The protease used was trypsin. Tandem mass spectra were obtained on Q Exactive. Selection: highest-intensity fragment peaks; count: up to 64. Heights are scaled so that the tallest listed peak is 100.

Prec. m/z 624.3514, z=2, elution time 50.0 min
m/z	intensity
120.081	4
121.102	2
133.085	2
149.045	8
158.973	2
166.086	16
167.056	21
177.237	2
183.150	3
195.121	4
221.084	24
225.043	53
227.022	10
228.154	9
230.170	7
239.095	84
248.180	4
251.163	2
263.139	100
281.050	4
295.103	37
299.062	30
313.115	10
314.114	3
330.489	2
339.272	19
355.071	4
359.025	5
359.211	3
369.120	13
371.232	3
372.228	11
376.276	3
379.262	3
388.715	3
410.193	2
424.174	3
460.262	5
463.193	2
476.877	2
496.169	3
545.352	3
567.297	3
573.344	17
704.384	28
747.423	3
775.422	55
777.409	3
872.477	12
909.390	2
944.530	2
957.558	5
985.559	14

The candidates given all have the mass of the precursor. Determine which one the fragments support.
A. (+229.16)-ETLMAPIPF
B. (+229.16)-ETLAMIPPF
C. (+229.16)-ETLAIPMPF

Answer: A ((+229.16)-ETLMAPIPF). Compare the matched b and y ions: 9 for A, 7 for B and 6 for C.

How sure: 99%
Interpreted peaks:
166.09: y1
263.14: y2
359.21: b1
460.26: b2
573.34: b3
704.38: b4
775.42: b5
872.48: b6
985.56: b7
545.35: a3
747.42: a5
957.56: a7
120.08: immonium F
230.17: cleaved tag